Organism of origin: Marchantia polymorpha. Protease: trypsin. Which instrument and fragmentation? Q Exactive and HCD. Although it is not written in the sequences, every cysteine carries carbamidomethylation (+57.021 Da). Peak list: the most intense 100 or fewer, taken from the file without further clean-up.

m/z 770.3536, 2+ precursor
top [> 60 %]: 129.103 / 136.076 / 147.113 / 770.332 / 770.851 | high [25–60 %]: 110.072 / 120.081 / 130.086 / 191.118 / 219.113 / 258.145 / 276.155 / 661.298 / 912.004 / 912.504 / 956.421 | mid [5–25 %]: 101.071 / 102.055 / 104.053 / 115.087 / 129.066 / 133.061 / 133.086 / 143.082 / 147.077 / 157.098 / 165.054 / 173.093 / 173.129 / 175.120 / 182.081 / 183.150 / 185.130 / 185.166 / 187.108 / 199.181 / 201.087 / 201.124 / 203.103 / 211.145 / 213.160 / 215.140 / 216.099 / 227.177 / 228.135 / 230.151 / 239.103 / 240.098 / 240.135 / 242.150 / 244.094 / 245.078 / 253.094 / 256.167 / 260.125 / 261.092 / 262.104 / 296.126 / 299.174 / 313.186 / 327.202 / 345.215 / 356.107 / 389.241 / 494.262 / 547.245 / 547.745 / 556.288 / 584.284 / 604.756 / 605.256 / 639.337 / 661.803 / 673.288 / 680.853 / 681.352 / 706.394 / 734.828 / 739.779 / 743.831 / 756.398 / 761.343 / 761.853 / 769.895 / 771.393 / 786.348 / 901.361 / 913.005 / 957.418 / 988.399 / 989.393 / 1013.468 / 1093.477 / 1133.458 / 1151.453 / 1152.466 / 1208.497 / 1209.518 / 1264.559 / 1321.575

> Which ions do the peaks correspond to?
imm(Y): 136.076
y1-H2O: 129.103
y1: 147.113
b2: 219.113
y2-H2O: 258.145
a2: 191.118
imm(F): 120.081
y2: 276.155
y1-NH3: 130.086
imm(H): 110.072
y11 2+: 661.298
y8: 956.421
y10 2+: 604.756
y9 2+: 547.245
imm(E): 102.055
b10-H2O: 1133.458
y11 2+ isotope: 661.803
y5: 639.337
b9: 988.399
y9: 1093.477
y9 2+ isotope: 547.745
precursor-H2O 2+: 761.343
int DH: 253.094
b10: 1151.453
y3: 389.241
b5: 584.284
y10: 1208.497
y8 isotope: 957.418
a5: 556.288
b8: 901.361
b10 isotope: 1152.466
y12 2+: 734.828
y11: 1321.575
y10 2+ isotope: 605.256
b11: 1264.559
b7: 786.348

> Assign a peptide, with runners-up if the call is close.
1) AFLDHSDDSYIEK	0.99

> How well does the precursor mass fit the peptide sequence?
That is an error of +2.4 ppm, since the calculated m/z is 770.3517.

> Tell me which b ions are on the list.
b2, b5, b7, b8, b9, b10 and b11.